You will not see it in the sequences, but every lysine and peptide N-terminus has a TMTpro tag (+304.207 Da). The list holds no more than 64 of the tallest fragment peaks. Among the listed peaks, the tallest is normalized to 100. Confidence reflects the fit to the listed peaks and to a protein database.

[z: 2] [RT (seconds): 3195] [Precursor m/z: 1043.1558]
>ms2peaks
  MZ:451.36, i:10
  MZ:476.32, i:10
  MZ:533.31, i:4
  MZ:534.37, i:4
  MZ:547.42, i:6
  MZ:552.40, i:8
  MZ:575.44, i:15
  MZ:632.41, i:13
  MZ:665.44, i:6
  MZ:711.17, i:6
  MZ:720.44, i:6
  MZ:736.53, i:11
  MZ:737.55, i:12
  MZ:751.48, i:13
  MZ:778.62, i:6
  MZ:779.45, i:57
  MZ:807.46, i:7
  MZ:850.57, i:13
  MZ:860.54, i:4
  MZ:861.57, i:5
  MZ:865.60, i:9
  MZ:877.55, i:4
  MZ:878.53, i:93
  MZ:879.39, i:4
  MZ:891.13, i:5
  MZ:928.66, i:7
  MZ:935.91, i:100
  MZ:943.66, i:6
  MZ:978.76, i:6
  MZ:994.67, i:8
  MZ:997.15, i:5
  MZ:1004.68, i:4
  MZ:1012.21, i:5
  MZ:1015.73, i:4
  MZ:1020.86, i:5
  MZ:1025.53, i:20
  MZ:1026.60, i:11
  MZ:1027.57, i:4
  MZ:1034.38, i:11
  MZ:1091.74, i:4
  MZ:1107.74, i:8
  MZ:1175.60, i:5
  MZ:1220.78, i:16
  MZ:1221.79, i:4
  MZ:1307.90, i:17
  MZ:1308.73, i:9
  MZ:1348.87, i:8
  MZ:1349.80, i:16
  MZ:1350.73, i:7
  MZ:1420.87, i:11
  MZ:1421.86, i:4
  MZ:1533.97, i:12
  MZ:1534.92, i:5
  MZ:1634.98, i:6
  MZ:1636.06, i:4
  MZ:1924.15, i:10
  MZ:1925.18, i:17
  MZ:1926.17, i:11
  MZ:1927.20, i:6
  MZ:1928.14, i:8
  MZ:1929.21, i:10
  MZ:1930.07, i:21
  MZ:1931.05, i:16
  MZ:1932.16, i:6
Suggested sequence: KQELLEALTK
Probability correct: 99%
Alternatives: none
Modified residues: only the fixed ones
Chemical formula: C76[13C]21H168N16[15N]6O26
Theoretical neutral mass: 2084.3027 Da
Bond coverage: 7 of 9
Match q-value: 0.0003
Neutral mass: 2084.297 Da
Residues the ladder does not order: Q2-E3, L5-E6
Explained peaks: 1349.80 [b_6] | 1220.78 [y_8 or b_5] | 1533.97 [b_8] | 737.55 [b_1] | 1034.38 [precursor-H2O 2+] | 1420.87 [b_7] | 736.53 [y_4] | 451.36 [y_1] | 865.60 [b_2 or y_5] | 552.40 [y_2] | 994.67 [b_3] | 1107.74 [b_4] | 1348.87 [y_9] | 1350.73 [b_6 isotope] | 1634.98 [b_9] | 978.76 [y_6] | 665.44 [y_3] | 1534.92 [b_8 isotope] | 1421.86 [b_7 isotope] | 1636.06 [b_9 isotope] | 1091.74 [y_7]

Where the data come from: The sample was prepared from Homo sapiens. Experimental condition: strain: HEK293T; material: cultured cells; extract: AHA-labelled newly synthesized proteins, streptavidin enrichment. Digest: trypsin. Spectra from Orbitrap Fusion Lumos, fragmentation method CID. Expect fragment mass errors of up to 0.5 m/z.